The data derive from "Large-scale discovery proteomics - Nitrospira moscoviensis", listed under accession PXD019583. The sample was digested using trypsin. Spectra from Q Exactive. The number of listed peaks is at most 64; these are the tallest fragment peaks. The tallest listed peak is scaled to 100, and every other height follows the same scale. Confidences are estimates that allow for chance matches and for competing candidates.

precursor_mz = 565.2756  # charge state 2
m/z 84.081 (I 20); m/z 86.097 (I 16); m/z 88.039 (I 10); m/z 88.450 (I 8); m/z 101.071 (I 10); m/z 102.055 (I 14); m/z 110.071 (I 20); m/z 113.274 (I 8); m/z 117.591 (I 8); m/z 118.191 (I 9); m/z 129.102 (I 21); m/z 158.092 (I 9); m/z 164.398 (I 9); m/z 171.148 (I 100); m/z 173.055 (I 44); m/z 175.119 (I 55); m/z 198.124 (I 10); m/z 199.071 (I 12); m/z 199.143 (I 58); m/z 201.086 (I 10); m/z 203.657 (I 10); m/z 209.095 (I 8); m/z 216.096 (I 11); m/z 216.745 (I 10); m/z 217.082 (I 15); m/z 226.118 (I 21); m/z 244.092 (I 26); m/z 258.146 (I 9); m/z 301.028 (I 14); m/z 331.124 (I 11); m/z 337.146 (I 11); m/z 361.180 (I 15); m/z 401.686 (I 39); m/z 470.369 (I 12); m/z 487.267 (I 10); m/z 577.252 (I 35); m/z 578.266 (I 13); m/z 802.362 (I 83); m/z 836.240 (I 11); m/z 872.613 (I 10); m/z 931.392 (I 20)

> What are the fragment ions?
175.119 y1 +R; 361.180 y3 +AD; 577.252 y5 +SE; 802.362 y7 +PQ; 401.686 y7^2; 199.143 b2 +VV; 158.092 y1-NH3; 171.148 a2; 198.124 internal PQ-CO; 199.071 internal SE-H2O; 201.086 internal EA; 216.096 internal QS; 217.082 internal SE; 226.118 internal PQ; 88.039 imm(D); 101.071 imm(Q); 102.055 imm(E)

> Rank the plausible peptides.
1. VVEPQSEADR, firm, 98%

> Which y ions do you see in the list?
y1, y3, y5 and y7.

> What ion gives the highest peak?
That's a2 at m/z 171.148, in other words the first 2 residues (VV), charge 1+, minus CO.